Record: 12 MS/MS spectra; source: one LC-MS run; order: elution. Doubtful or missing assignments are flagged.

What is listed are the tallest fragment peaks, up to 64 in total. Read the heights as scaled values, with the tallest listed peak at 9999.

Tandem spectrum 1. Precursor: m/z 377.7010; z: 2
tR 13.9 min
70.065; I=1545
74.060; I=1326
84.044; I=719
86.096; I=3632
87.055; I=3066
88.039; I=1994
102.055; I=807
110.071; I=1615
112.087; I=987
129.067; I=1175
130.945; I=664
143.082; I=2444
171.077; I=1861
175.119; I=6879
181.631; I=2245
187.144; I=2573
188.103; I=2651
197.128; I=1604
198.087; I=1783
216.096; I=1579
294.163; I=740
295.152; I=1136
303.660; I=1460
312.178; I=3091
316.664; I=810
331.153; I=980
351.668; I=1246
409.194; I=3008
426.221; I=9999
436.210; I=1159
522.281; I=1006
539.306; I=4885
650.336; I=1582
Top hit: QSLGHGR, very low, 35%; alternatively QSLGGHR, very low, 5%; alternatively another sequence or form, low, 60%
Peak annotations (top candidate):
70.065; I=1545 (unassigned)
74.060; I=1326 (unassigned)
84.044; I=719 (Imm-Q-NH3)
86.096; I=3632 (Imm-L/I)
87.055; I=3066 (unassigned)
88.039; I=1994 (unassigned)
102.055; I=807 (unassigned)
110.071; I=1615 (Imm-H)
112.087; I=987 (Imm-R-NH3)
129.067; I=1175 (unassigned)
130.945; I=664 (unassigned)
143.082; I=2444 (unassigned)
171.077; I=1861 (unassigned)
175.119; I=6879 (y(1)+)
181.631; I=2245 (unassigned)
187.144; I=2573 (unassigned)
188.103; I=2651 (a(2)+)
197.128; I=1604 (unassigned)
198.087; I=1783 (b(2)-H2O+)
216.096; I=1579 (b(2)+)
294.163; I=740 (unassigned)
295.152; I=1136 (unassigned)
303.660; I=1460 (unassigned)
312.178; I=3091 (unassigned)
316.664; I=810 (unassigned)
331.153; I=980 (unassigned)
351.668; I=1246 (unassigned)
409.194; I=3008 (y(4)-NH3+)
426.221; I=9999 (y(4)+)
436.210; I=1159 (unassigned)
522.281; I=1006 (y(5)-NH3+)
539.306; I=4885 (y(5)+)
650.336; I=1582 (unassigned)

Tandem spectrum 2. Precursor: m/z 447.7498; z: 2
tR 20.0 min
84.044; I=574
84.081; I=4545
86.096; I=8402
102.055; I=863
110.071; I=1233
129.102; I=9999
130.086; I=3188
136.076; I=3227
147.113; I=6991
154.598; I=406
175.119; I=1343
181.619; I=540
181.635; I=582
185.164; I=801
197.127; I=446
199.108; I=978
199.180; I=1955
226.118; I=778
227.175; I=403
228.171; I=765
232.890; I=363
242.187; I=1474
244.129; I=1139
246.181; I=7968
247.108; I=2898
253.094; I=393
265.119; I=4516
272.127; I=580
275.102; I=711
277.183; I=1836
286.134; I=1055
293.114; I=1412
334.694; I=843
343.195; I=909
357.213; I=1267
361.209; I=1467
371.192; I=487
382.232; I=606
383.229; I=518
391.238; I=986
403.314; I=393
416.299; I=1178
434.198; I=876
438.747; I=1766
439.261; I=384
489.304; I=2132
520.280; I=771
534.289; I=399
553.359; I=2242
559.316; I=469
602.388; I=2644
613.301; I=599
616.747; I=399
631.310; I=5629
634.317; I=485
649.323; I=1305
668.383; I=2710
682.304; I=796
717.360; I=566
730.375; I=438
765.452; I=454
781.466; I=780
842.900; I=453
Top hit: EYLKDVK, fairly high, 95%
Monoisotopic mass: 893.4858 Da
Precursor mass error: -0.9 ppm
Peak annotations:
84.044; I=574 (Imm-E-H2O)
84.081; I=4545 (Imm-K-NH3)
86.096; I=8402 (Imm-L/I)
102.055; I=863 (a(1)+)
110.071; I=1233 (unassigned)
129.102; I=9999 (y(1)-H2O+)
130.086; I=3188 (y(1)-NH3+)
136.076; I=3227 (Imm-Y)
147.113; I=6991 (y(1)+)
154.598; I=406 (unassigned)
175.119; I=1343 (unassigned)
181.619; I=540 (unassigned)
181.635; I=582 (unassigned)
185.164; I=801 (unassigned)
197.127; I=446 (unassigned)
199.108; I=978 (unassigned)
199.180; I=1955 (unassigned)
226.118; I=778 (unassigned)
227.175; I=403 (unassigned)
228.171; I=765 (y(2)-H2O+)
232.890; I=363 (unassigned)
242.187; I=1474 (int(LK))
244.129; I=1139 (int(KD))
246.181; I=7968 (y(2)+)
247.108; I=2898 (unassigned)
253.094; I=393 (unassigned)
265.119; I=4516 (a(2)+)
272.127; I=580 (unassigned)
275.102; I=711 (b(2)-H2O+)
277.183; I=1836 (unassigned)
286.134; I=1055 (unassigned)
293.114; I=1412 (b(2)+)
334.694; I=843 (unassigned)
343.195; I=909 (y(3)-H2O+)
357.213; I=1267 (int(LKD))
361.209; I=1467 (y(3)+)
371.192; I=487 (unassigned)
382.232; I=606 (unassigned)
383.229; I=518 (y(6)++)
391.238; I=986 (unassigned)
403.314; I=393 (unassigned)
416.299; I=1178 (unassigned)
434.198; I=876 (unassigned)
438.747; I=1766 (precursor-H2O++)
439.261; I=384 (unassigned)
489.304; I=2132 (y(4)+)
520.280; I=771 (int(YLKD))
534.289; I=399 (b(4)+)
553.359; I=2242 (unassigned)
559.316; I=469 (unassigned)
602.388; I=2644 (y(5)+)
613.301; I=599 (unassigned)
616.747; I=399 (unassigned)
631.310; I=5629 (b(5)-H2O+)
634.317; I=485 (unassigned)
649.323; I=1305 (b(5)+)
668.383; I=2710 (unassigned)
682.304; I=796 (unassigned)
717.360; I=566 (unassigned)
730.375; I=438 (b(6)-H2O+)
765.452; I=454 (y(6)+)
781.466; I=780 (unassigned)
842.900; I=453 (unassigned)

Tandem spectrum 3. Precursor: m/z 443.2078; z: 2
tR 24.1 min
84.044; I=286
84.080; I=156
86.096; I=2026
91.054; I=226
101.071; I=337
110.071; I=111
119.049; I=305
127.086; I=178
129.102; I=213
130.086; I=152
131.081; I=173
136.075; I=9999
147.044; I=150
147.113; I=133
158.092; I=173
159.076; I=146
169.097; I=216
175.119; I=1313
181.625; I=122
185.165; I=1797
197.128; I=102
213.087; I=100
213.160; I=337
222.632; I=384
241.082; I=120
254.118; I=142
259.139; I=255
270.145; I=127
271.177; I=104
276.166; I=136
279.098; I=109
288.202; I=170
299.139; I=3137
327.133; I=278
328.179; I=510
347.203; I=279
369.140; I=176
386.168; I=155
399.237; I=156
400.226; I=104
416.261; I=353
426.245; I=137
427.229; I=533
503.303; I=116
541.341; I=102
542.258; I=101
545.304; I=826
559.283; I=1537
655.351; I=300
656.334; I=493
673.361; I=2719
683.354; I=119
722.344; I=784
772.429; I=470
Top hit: YYDPATR, fairly high, 95%
Monoisotopic mass: 884.4028 Da
Precursor mass error: -2.0 ppm
Peak annotations:
84.044; I=286 (unassigned)
84.080; I=156 (unassigned)
86.096; I=2026 (unassigned)
91.054; I=226 (unassigned)
101.071; I=337 (unassigned)
110.071; I=111 (unassigned)
119.049; I=305 (unassigned)
127.086; I=178 (unassigned)
129.102; I=213 (unassigned)
130.086; I=152 (unassigned)
131.081; I=173 (unassigned)
136.075; I=9999 (Imm-Y)
147.044; I=150 (unassigned)
147.113; I=133 (unassigned)
158.092; I=173 (y(1)-NH3+)
159.076; I=146 (unassigned)
169.097; I=216 (int(PA))
175.119; I=1313 (y(1)+)
181.625; I=122 (unassigned)
185.165; I=1797 (unassigned)
197.128; I=102 (unassigned)
213.087; I=100 (int(DP))
213.160; I=337 (unassigned)
222.632; I=384 (y(4)++)
241.082; I=120 (unassigned)
254.118; I=142 (unassigned)
259.139; I=255 (y(2)-NH3+)
270.145; I=127 (int(PAT))
271.177; I=104 (unassigned)
276.166; I=136 (y(2)+)
279.098; I=109 (int(YD))
288.202; I=170 (unassigned)
299.139; I=3137 (a(2)+)
327.133; I=278 (b(2)+)
328.179; I=510 (unassigned)
347.203; I=279 (y(3)+)
369.140; I=176 (unassigned)
386.168; I=155 (unassigned)
399.237; I=156 (unassigned)
400.226; I=104 (unassigned)
416.261; I=353 (unassigned)
426.245; I=137 (y(4)-H2O+)
427.229; I=533 (y(4)-NH3+)
503.303; I=116 (unassigned)
541.341; I=102 (unassigned)
542.258; I=101 (y(5)-NH3+)
545.304; I=826 (unassigned)
559.283; I=1537 (y(5)+)
655.351; I=300 (unassigned)
656.334; I=493 (unassigned)
673.361; I=2719 (unassigned)
683.354; I=119 (unassigned)
722.344; I=784 (y(6)+)
772.429; I=470 (unassigned)

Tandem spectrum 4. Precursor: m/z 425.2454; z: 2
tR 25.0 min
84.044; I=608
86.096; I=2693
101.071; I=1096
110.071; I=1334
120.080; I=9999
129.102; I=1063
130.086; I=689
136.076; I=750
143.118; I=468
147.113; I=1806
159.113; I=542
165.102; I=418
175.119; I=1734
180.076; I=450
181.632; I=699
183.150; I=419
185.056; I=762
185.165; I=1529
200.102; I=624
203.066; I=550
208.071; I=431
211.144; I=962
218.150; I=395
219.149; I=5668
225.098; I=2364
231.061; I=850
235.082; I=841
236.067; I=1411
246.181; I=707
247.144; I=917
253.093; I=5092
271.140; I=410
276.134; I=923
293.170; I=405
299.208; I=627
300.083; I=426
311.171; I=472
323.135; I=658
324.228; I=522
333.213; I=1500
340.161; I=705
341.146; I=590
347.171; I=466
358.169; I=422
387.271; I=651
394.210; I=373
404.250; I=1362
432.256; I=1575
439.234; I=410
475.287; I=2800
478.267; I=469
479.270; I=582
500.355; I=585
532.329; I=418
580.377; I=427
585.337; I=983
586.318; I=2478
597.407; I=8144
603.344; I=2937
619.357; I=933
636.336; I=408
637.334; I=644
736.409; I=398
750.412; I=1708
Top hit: VFQAASVK, high, 99%
Monoisotopic mass: 848.4756 Da
Precursor mass error: +0.8 ppm
Peak annotations:
84.044; I=608 (Imm-Q-NH3)
86.096; I=2693 (unassigned)
101.071; I=1096 (Imm-Q)
110.071; I=1334 (unassigned)
120.080; I=9999 (Imm-F)
129.102; I=1063 (y(1)-H2O+)
130.086; I=689 (y(1)-NH3+)
136.076; I=750 (unassigned)
143.118; I=468 (unassigned)
147.113; I=1806 (y(1)+)
159.113; I=542 (unassigned)
165.102; I=418 (unassigned)
175.119; I=1734 (unassigned)
180.076; I=450 (unassigned)
181.632; I=699 (unassigned)
183.150; I=419 (unassigned)
185.056; I=762 (unassigned)
185.165; I=1529 (unassigned)
200.102; I=624 (int(QA))
203.066; I=550 (unassigned)
208.071; I=431 (unassigned)
211.144; I=962 (unassigned)
218.150; I=395 (unassigned)
219.149; I=5668 (a(2)+)
225.098; I=2364 (unassigned)
231.061; I=850 (unassigned)
235.082; I=841 (unassigned)
236.067; I=1411 (unassigned)
246.181; I=707 (y(2)+)
247.144; I=917 (b(2)+)
253.093; I=5092 (unassigned)
271.140; I=410 (int(QAA))
276.134; I=923 (int(FQ))
293.170; I=405 (y(6)-H2O++)
299.208; I=627 (unassigned)
300.083; I=426 (unassigned)
311.171; I=472 (unassigned)
323.135; I=658 (unassigned)
324.228; I=522 (unassigned)
333.213; I=1500 (y(3)+)
340.161; I=705 (unassigned)
341.146; I=590 (unassigned)
347.171; I=466 (int(FQA))
358.169; I=422 (int(QAAS))
387.271; I=651 (unassigned)
394.210; I=373 (unassigned)
404.250; I=1362 (y(4)+)
432.256; I=1575 (unassigned)
439.234; I=410 (unassigned)
475.287; I=2800 (y(5)+)
478.267; I=469 (unassigned)
479.270; I=582 (unassigned)
500.355; I=585 (unassigned)
532.329; I=418 (unassigned)
580.377; I=427 (unassigned)
585.337; I=983 (y(6)-H2O+)
586.318; I=2478 (y(6)-NH3+)
597.407; I=8144 (unassigned)
603.344; I=2937 (y(6)+)
619.357; I=933 (unassigned)
636.336; I=408 (unassigned)
637.334; I=644 (unassigned)
736.409; I=398 (unassigned)
750.412; I=1708 (y(7)+)

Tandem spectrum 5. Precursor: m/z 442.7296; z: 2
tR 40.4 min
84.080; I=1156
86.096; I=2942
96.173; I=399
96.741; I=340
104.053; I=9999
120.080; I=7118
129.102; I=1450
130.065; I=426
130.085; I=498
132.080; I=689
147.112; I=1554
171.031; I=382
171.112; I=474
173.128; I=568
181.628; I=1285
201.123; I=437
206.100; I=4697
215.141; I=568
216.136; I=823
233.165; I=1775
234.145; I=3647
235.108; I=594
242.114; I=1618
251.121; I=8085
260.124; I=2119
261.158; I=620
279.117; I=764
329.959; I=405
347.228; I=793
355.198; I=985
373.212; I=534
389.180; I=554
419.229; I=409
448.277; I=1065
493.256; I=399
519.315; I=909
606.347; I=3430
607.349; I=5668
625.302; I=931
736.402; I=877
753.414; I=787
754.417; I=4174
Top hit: unidentified

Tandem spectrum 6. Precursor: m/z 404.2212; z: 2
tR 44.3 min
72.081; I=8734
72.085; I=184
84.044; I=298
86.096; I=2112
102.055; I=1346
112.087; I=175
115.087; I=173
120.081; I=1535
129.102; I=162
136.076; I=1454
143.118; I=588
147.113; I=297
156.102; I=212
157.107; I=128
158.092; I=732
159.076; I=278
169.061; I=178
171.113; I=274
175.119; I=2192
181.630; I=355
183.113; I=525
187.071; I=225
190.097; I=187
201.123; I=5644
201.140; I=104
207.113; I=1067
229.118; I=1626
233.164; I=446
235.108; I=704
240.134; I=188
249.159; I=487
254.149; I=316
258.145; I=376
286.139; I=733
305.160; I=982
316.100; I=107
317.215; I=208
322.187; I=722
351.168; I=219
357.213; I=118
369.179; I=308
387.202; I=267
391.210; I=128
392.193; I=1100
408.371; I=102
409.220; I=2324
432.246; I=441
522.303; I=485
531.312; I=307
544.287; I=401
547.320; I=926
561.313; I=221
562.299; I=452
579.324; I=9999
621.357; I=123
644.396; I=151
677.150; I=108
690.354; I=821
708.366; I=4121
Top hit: VEGISFR, fairly high, 95%
Monoisotopic mass: 806.4287 Da
Precursor mass error: -1.0 ppm
Peak annotations:
72.081; I=8734 (Imm-V)
72.085; I=184 (unassigned)
84.044; I=298 (Imm-E-H2O)
86.096; I=2112 (Imm-L/I)
102.055; I=1346 (Imm-E)
112.087; I=175 (Imm-R-NH3)
115.087; I=173 (unassigned)
120.081; I=1535 (Imm-F)
129.102; I=162 (unassigned)
136.076; I=1454 (unassigned)
143.118; I=588 (int(GI-CO))
147.113; I=297 (unassigned)
156.102; I=212 (unassigned)
157.107; I=128 (y(1)-H2O+)
158.092; I=732 (y(1)-NH3+)
159.076; I=278 (int(EG-CO))
169.061; I=178 (int(EG-H2O))
171.113; I=274 (int(GI))
175.119; I=2192 (y(1)+)
181.630; I=355 (unassigned)
183.113; I=525 (unassigned)
187.071; I=225 (int(EG))
190.097; I=187 (unassigned)
201.123; I=5644 (a(2)+)
201.140; I=104 (unassigned)
207.113; I=1067 (int(SF-CO))
229.118; I=1626 (b(2)+)
233.164; I=446 (unassigned)
235.108; I=704 (int(SF))
240.134; I=188 (unassigned)
249.159; I=487 (unassigned)
254.149; I=316 (unassigned)
258.145; I=376 (a(3)+)
286.139; I=733 (b(3)+)
305.160; I=982 (y(2)-NH3+)
316.100; I=107 (unassigned)
317.215; I=208 (unassigned)
322.187; I=722 (y(2)+)
351.168; I=219 (unassigned)
357.213; I=118 (unassigned)
369.179; I=308 (unassigned)
387.202; I=267 (unassigned)
391.210; I=128 (y(3)-H2O+)
392.193; I=1100 (y(3)-NH3+)
408.371; I=102 (unassigned)
409.220; I=2324 (y(3)+)
432.246; I=441 (unassigned)
522.303; I=485 (y(4)+)
531.312; I=307 (unassigned)
544.287; I=401 (unassigned)
547.320; I=926 (unassigned)
561.313; I=221 (y(5)-H2O+)
562.299; I=452 (y(5)-NH3+)
579.324; I=9999 (y(5)+)
621.357; I=123 (unassigned)
644.396; I=151 (unassigned)
677.150; I=108 (unassigned)
690.354; I=821 (y(6)-H2O+)
708.366; I=4121 (y(6)+)

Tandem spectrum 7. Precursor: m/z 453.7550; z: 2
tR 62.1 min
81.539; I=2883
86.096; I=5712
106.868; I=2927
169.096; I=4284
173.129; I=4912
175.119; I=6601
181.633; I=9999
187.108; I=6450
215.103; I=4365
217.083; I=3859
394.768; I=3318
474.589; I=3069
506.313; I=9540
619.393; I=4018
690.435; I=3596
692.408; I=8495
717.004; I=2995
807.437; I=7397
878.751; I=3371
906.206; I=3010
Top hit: none found

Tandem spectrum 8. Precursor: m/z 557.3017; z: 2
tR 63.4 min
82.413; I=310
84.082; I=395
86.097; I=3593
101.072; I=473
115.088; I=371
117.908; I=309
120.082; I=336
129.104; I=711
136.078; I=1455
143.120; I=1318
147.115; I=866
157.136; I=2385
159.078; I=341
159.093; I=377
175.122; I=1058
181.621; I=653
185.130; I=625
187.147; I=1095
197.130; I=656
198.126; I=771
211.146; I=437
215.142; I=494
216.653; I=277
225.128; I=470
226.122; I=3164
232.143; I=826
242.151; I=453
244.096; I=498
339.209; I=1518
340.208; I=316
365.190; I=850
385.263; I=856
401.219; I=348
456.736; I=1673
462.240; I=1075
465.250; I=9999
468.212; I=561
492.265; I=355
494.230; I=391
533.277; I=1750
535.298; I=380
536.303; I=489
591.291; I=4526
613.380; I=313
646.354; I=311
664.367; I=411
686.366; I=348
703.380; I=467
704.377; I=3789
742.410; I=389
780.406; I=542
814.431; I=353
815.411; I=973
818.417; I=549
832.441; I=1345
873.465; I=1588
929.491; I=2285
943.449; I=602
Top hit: ALPQLPESMK, fairly high, 95%
Monoisotopic mass: 1112.5900 Da
Precursor mass error: -1.0 ppm
Peak annotations:
82.413; I=310 (unassigned)
84.082; I=395 (Imm-K-NH3)
86.097; I=3593 (Imm-L/I)
101.072; I=473 (Imm-Q)
115.088; I=371 (unassigned)
117.908; I=309 (unassigned)
120.082; I=336 (unassigned)
129.104; I=711 (y(1)-H2O+)
136.078; I=1455 (unassigned)
143.120; I=1318 (unassigned)
147.115; I=866 (y(1)+)
157.136; I=2385 (a(2)+)
159.078; I=341 (unassigned)
159.093; I=377 (unassigned)
175.122; I=1058 (unassigned)
181.621; I=653 (unassigned)
185.130; I=625 (b(2)+)
187.147; I=1095 (unassigned)
197.130; I=656 (unassigned)
198.126; I=771 (int(PQ-CO))
211.146; I=437 (int(LP))
215.142; I=494 (unassigned)
216.653; I=277 (unassigned)
225.128; I=470 (unassigned)
226.122; I=3164 (int(PQ))
232.143; I=826 (unassigned)
242.151; I=453 (int(QL))
244.096; I=498 (unassigned)
339.209; I=1518 (int(LPQ))
340.208; I=316 (unassigned)
365.190; I=850 (y(3)+)
385.263; I=856 (unassigned)
401.219; I=348 (unassigned)
456.736; I=1673 (y(8)-NH3++)
462.240; I=1075 (unassigned)
465.250; I=9999 (y(8)++)
468.212; I=561 (unassigned)
492.265; I=355 (unassigned)
494.230; I=391 (y(4)+)
533.277; I=1750 (unassigned)
535.298; I=380 (unassigned)
536.303; I=489 (unassigned)
591.291; I=4526 (y(5)+)
613.380; I=313 (unassigned)
646.354; I=311 (unassigned)
664.367; I=411 (unassigned)
686.366; I=348 (y(6)-H2O+)
703.380; I=467 (unassigned)
704.377; I=3789 (y(6)+)
742.410; I=389 (unassigned)
780.406; I=542 (unassigned)
814.431; I=353 (y(7)-H2O+)
815.411; I=973 (y(7)-NH3+)
818.417; I=549 (unassigned)
832.441; I=1345 (y(7)+)
873.465; I=1588 (unassigned)
929.491; I=2285 (y(8)+)
943.449; I=602 (unassigned)

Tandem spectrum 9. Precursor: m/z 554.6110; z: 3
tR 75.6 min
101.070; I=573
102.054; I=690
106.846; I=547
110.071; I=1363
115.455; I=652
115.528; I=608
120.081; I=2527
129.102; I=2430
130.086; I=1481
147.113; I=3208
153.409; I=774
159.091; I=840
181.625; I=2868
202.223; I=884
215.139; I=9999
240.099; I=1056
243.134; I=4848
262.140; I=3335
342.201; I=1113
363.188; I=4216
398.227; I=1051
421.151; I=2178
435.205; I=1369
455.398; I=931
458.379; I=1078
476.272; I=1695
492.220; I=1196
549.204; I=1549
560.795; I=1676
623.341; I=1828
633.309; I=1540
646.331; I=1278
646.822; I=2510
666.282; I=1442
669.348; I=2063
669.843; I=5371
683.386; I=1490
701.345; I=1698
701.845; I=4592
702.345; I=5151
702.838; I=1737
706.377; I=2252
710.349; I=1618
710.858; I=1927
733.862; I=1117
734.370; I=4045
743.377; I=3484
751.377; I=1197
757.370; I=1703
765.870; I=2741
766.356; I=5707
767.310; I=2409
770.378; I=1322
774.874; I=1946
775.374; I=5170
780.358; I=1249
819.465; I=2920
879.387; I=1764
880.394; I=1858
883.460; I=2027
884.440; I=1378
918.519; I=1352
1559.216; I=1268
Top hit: no peptide assigned

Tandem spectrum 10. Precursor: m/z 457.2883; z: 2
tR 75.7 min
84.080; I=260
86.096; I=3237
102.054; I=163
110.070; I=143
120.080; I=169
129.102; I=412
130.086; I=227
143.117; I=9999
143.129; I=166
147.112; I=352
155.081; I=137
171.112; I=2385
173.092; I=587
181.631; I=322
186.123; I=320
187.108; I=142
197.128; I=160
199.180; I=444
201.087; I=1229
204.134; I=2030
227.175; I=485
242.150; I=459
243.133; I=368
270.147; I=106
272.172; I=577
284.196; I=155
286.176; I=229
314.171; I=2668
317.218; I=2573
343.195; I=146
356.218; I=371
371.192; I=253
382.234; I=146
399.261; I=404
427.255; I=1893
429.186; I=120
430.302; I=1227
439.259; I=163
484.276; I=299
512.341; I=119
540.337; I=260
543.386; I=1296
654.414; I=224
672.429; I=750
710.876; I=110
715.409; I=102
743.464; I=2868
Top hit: QLELLLGK, fairly high, 95%
Monoisotopic mass: 912.5644 Da
Precursor mass error: -2.6 ppm
Peak annotations:
84.080; I=260 (Imm-K-NH3)
86.096; I=3237 (Imm-L/I)
102.054; I=163 (Imm-E)
110.070; I=143 (unassigned)
120.080; I=169 (unassigned)
129.102; I=412 (y(1)-H2O+)
130.086; I=227 (y(1)-NH3+)
143.117; I=9999 (unassigned)
143.129; I=166 (unassigned)
147.112; I=352 (y(1)+)
155.081; I=137 (unassigned)
171.112; I=2385 (unassigned)
173.092; I=587 (unassigned)
181.631; I=322 (unassigned)
186.123; I=320 (y(2)-H2O+)
187.108; I=142 (y(2)-NH3+)
197.128; I=160 (unassigned)
199.180; I=444 (unassigned)
201.087; I=1229 (unassigned)
204.134; I=2030 (y(2)+)
227.175; I=485 (unassigned)
242.150; I=459 (b(2)+)
243.133; I=368 (unassigned)
270.147; I=106 (unassigned)
272.172; I=577 (unassigned)
284.196; I=155 (int(LLG))
286.176; I=229 (unassigned)
314.171; I=2668 (unassigned)
317.218; I=2573 (y(3)+)
343.195; I=146 (a(3)+)
356.218; I=371 (int(LEL))
371.192; I=253 (b(3)+)
382.234; I=146 (unassigned)
399.261; I=404 (unassigned)
427.255; I=1893 (unassigned)
429.186; I=120 (unassigned)
430.302; I=1227 (y(4)+)
439.259; I=163 (unassigned)
484.276; I=299 (b(4)+)
512.341; I=119 (unassigned)
540.337; I=260 (unassigned)
543.386; I=1296 (y(5)+)
654.414; I=224 (y(6)-H2O+)
672.429; I=750 (y(6)+)
710.876; I=110 (unassigned)
715.409; I=102 (unassigned)
743.464; I=2868 (unassigned)

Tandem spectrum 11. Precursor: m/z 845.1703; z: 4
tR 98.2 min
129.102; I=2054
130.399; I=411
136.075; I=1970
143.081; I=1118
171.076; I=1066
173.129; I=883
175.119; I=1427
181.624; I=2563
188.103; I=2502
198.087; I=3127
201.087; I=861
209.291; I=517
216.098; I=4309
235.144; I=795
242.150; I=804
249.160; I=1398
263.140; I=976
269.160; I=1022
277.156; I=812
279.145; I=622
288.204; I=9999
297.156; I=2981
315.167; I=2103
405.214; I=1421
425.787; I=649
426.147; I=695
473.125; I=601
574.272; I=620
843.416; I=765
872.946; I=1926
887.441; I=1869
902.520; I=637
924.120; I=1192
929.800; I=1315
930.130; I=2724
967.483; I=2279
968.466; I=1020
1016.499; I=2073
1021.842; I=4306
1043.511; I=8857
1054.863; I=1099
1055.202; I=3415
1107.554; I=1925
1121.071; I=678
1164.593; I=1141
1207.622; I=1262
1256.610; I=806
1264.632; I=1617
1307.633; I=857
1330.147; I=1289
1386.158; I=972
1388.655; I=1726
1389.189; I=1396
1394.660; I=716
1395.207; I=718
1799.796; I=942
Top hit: no reliable match

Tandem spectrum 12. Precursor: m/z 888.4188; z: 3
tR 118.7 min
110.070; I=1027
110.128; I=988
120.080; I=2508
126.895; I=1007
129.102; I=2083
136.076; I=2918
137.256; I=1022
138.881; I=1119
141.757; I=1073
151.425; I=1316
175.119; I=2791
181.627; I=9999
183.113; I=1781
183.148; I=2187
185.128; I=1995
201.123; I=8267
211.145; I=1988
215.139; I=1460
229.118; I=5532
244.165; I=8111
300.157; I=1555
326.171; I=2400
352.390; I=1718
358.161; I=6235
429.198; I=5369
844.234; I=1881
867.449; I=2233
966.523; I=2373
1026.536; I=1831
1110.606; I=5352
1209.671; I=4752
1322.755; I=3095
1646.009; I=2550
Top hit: none found

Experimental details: The biological material was derived from Arabidopsis thaliana. The peptides result from digestion with trypsin. Instrument: Orbitrap Fusion, HCD.